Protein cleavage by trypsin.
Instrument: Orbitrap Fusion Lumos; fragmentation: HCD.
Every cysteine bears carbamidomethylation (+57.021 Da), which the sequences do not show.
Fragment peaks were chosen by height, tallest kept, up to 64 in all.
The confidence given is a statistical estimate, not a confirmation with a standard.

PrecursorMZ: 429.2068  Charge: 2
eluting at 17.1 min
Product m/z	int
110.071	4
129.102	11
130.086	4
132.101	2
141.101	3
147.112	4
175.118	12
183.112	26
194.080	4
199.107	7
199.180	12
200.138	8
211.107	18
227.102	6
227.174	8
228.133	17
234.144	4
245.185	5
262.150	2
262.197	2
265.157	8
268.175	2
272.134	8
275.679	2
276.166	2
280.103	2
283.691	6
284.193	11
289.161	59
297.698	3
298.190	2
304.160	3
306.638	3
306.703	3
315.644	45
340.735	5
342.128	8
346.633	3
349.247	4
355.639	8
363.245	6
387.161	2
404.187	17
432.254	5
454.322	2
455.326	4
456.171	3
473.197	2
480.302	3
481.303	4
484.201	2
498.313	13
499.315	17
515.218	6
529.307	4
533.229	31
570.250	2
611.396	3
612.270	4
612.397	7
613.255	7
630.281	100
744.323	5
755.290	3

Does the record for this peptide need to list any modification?
No.

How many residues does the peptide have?
7 residues.

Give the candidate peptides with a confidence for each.
LNPEDNR
Match confidence: confident
Close rivals: none close

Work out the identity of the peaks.
630.28 → y(5)
289.16 → y(2)
315.64 → y(5)++
533.23 → y(4)
211.11 → b(2)-NH3
228.13 → b(2)
404.19 → y(3)
175.12 → y(1)
272.13 → y(2)-NH3
200.14 → a(2)
342.13 → internal PED
613.26 → y(5)-NH3
199.11 → internal PE-CO
227.10 → internal PE
515.22 → y(4)-H2O
744.32 → y(6)
612.27 → y(5)-H2O
306.64 → y(5)-H2O++
456.17 → internal NPED
387.16 → y(3)-NH3